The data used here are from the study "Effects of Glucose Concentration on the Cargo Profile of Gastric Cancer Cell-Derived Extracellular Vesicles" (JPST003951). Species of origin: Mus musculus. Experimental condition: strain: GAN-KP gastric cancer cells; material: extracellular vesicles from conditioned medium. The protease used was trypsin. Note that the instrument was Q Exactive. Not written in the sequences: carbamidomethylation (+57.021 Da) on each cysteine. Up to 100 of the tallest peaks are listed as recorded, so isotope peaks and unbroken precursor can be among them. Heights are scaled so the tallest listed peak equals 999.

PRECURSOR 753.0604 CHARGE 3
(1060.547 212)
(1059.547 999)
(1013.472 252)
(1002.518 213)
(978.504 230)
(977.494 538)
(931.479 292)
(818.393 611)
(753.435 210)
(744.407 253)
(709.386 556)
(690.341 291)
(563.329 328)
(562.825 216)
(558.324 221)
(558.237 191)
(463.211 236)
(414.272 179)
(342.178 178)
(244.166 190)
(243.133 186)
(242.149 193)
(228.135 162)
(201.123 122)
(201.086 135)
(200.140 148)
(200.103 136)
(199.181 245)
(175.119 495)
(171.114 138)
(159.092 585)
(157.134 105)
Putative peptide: ESKTPAILEASAGAIQNLCAGR [fairly confident]
Calculated mass: 2256.1532 Da | Precursor error: +2.7 ppm | Intensity explained: 54% | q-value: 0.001 | Precursor neutral mass: 2256.159 Da | Stretches of unproven order: E1-A12, N17-L18, C19-G21
Identified fragments:
| m/z | ion |
|---|---|
| 175.119 | y1 |
| 463.211 | y4 |
| 690.341 | y6 |
| 818.393 | y7 |
| 931.479 | y8 |
| 1002.518 | y9 |
| 1059.547 | y10 |
| 709.386 | b7-H2O |
| 200.103 | internal AGA |
| 200.140 | internal NL-CO |
| 201.086 | internal EA |
| 228.135 | internal NL |
| 242.149 | internal IQ |
| 243.133 | internal LE |
| 1060.547 | y10 13C |